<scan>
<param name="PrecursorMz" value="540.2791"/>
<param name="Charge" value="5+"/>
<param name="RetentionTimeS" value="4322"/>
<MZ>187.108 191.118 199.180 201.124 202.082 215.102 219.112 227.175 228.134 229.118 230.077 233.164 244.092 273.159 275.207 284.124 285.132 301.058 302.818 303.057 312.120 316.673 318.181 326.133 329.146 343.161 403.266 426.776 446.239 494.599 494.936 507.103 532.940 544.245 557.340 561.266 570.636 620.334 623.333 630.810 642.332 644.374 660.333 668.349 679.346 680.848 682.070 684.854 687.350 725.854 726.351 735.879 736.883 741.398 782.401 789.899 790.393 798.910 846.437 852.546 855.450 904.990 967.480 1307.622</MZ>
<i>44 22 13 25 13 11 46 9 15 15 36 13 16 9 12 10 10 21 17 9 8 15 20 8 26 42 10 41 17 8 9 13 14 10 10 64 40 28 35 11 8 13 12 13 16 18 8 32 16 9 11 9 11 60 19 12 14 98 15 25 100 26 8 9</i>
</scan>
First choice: FAVQDVNDVLDLEWDRHLEQKK, 99%
Mods: none
Molecular formula: C120H185N33O38
Calculated monoisotopic mass: 2696.3558 Da
Precursor error: +1.2 ppm
Intensity explained: 67%
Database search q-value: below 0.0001
Species: Mus musculus
Observed mass: 2696.359 Da
Ion assignments: 187.11 int DV-CO, 191.12 a2, 201.12 int LD-CO, 202.08 int ND-CO, 215.10 int DV, 219.11 b2, 228.13 int VQ, 229.12 int LD, 230.08 int ND, 244.09 int QD, 275.21 y2, 318.18 b3, 329.15 int DVN, 343.16 int VQD, 403.27 y3, 446.24 b4, 494.60 y11 3+, 494.94 y11 3+ iso1, 532.94 y12 3+, 544.25 b5-NH3, 561.27 b5, 570.64 y13 3+, 620.33 y9 2+, 660.33 b6, 684.85 y10 2+, 741.40 y11 2+, 789.90 y12-H2O 2+, 790.39 y12-NH3 2+, 798.91 y12 2+, 846.44 y13-H2O 2+, 855.45 y13 2+, 904.99 y14 2+

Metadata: The biological source of the sample is Mus musculus. Digestion was done with trypsin. MS2 spectra: HCD, acquired on Q Exactive HF-X.